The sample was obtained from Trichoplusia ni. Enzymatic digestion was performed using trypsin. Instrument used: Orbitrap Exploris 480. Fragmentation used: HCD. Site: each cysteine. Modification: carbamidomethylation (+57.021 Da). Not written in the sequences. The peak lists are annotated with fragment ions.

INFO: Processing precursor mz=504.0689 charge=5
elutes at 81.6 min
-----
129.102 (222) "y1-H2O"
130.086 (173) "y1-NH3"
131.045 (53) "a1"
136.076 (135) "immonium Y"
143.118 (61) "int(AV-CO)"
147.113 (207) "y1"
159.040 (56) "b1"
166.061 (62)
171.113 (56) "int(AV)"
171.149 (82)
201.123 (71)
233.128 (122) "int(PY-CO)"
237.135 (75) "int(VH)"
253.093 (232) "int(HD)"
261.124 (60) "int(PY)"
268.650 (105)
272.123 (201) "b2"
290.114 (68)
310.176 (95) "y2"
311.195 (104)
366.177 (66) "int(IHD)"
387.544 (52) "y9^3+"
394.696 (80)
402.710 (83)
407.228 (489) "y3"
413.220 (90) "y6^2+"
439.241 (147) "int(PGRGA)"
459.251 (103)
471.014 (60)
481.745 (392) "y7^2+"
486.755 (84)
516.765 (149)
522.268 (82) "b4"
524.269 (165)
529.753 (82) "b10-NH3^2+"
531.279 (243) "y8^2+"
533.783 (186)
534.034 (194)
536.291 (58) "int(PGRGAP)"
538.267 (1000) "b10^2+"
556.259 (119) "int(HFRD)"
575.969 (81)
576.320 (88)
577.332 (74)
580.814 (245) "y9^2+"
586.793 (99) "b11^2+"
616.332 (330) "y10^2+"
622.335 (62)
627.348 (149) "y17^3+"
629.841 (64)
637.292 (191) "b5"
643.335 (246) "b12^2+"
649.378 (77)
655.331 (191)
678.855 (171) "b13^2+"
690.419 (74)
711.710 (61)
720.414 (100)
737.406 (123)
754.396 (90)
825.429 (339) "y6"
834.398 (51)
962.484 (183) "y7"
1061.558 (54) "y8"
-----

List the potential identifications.
[Carbamyl]-DIIHDPGRGAPLAVVHFRDPYK 0.90

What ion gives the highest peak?
The peak at m/z 538.267 is assigned to b10^2+, which represents the first 10 residues (DIIHDPGRGA), charge 2+.